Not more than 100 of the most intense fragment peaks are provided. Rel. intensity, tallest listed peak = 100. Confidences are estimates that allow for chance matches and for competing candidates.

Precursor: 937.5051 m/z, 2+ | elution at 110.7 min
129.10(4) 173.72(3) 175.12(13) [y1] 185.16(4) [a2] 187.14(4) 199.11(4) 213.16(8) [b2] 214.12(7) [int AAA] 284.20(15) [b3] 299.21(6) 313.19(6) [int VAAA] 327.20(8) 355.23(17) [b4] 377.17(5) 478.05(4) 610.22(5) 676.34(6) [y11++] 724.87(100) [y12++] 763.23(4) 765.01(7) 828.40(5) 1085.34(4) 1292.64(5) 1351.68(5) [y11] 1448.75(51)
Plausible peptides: {"LVAAAPPALC(cam)YC(cam)SVLLR": 0.90}
PTMs: carbamidomethylation on C10 and carbamidomethylation on C12 | Chemical formula: C84H140N22O22S2 | Mass error: +0.1 ppm | Matched intensity: 61% | Bond coverage: 6 of 16 | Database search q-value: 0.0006 | Species: Mus musculus | Precursor neutral mass: 1872.996 Da

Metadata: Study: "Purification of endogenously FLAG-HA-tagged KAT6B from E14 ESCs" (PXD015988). organism=Mus musculus. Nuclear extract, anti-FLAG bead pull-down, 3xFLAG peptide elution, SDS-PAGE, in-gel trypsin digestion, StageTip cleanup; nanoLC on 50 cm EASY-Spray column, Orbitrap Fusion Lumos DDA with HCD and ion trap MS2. Proteins were proteolysed with trypsin. The spectra come from Orbitrap Fusion Lumos, and fragmentation was by HCD.